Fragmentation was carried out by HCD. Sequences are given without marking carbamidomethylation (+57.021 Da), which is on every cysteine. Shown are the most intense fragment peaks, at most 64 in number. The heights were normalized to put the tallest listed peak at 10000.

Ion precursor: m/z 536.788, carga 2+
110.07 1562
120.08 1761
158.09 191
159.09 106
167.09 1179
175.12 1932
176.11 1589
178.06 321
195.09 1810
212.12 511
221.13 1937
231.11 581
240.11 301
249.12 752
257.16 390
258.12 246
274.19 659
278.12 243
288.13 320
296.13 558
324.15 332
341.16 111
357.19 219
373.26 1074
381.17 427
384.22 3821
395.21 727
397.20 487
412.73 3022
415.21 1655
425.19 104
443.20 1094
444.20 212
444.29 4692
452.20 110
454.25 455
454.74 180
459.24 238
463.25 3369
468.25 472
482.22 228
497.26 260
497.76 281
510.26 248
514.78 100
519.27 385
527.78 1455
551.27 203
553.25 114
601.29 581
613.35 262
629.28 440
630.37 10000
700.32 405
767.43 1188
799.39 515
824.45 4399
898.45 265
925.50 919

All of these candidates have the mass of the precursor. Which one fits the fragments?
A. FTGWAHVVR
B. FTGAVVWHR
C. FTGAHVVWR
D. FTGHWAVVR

D
The matched b and y ions number 13 for A, 9 for B, 9 for C and 17 for D.

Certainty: 0.99
Fragment annotation: 110.07 [Imm-H] | 120.08 [Imm-F] | 158.09 [y1-NH3] | 159.09 [Imm-W] | 167.09 [GH-CO internal] | 175.12 [y1] | 195.09 [GH internal] | 221.13 [a2] | 231.11 [b2-H2O] | 249.12 [b2] | 257.16 [y2-NH3] | 258.12 [WA internal] | 274.19 [y2] | 288.13 [b3-H2O] | 324.15 [HW internal] | 357.19 [WAV internal] | 373.26 [y3] | 381.17 [GHW internal] | 384.22 [y6 2+] | 412.73 [y7 2+] | 415.21 [a4] | 425.19 [b4-H2O] | 443.20 [b4] | 444.29 [y4] | 452.20 [GHWA internal] | 454.25 [y8-H2O 2+] | 463.25 [y8 2+] | 482.22 [TGHW internal] | 527.78 [parent-H2O 2+] | 601.29 [a5] | 613.35 [y5-NH3] | 629.28 [b5] | 630.37 [y5] | 700.32 [b6] | 767.43 [y6] | 799.39 [b7] | 824.45 [y7] | 898.45 [b8] | 925.50 [y8]